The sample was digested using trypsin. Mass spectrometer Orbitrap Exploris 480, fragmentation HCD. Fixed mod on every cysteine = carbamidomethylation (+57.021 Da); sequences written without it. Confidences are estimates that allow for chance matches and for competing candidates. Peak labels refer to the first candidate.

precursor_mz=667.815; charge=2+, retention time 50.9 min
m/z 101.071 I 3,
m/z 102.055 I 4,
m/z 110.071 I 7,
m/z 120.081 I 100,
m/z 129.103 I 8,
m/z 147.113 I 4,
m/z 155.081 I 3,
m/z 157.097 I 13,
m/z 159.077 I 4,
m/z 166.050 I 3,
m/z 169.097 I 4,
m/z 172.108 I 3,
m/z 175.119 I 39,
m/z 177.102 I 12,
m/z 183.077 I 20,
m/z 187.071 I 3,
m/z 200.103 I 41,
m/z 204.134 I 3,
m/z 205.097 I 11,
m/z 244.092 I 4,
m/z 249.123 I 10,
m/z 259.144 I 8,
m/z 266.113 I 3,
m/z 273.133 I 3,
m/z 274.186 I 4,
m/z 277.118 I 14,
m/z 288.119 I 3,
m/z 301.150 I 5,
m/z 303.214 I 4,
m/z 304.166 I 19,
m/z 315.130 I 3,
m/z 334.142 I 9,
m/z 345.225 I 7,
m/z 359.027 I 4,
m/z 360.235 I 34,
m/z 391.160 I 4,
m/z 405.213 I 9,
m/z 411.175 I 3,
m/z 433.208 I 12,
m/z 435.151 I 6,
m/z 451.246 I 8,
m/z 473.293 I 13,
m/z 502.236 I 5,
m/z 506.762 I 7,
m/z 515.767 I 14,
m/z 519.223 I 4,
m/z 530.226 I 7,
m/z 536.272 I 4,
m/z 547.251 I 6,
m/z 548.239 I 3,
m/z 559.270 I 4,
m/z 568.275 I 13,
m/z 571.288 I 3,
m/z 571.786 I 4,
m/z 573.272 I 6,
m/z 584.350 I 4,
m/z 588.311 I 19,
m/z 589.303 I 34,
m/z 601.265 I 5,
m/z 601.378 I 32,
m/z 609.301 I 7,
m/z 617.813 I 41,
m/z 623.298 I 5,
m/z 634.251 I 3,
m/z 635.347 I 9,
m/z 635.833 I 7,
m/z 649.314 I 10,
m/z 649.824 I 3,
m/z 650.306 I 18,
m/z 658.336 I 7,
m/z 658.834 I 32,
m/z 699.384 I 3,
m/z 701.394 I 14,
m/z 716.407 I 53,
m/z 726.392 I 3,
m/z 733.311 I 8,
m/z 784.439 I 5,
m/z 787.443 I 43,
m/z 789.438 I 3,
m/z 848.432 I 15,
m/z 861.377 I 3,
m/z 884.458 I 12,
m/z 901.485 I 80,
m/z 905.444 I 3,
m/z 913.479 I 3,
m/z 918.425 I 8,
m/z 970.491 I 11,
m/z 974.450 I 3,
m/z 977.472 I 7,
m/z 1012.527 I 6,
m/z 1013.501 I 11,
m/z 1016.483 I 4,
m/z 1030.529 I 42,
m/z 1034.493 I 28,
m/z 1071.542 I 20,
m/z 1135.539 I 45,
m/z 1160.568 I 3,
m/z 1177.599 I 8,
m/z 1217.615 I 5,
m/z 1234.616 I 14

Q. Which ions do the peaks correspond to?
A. y1 +R (175.119); y3 +GL (345.225); y5 +DQ (588.311); y6 +I (701.394); y7 +M[Oxidation] (848.432); y8 +E (977.472); y9 +G (1034.493); y10 +T (1135.539); y10^2 (568.275); b2 +AQ (200.103); b3 +T (301.150); b6 +GEM[Oxidation] (634.251); y5-17 (571.288); y8-64 (913.479); y9-64 (970.491); y9-18 (1016.483); y10-64 (1071.542); y10-64^2 (536.272); y10-18^2 (559.270); y11-18^2 (623.298); b2-17 (183.077); a2 (172.108); int TGE (288.119); imm Q (101.071); imm E (102.055)

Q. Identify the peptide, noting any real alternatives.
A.
- AQTGEM[Oxidation]IDQGLR | 0.90
Apparently also in the isolation window: VGFENADQIGKR (2+), giving b2 (157.097); y2 (303.214); b3 (304.166); y3 (360.235); b4 (433.208); b5 (547.251); y5 (601.378); y6 (716.407); b7 (733.311); y7 (787.443); b8 (861.377); y8 (901.485); y9 (1030.529); y10 (1177.599); y11 (1234.616)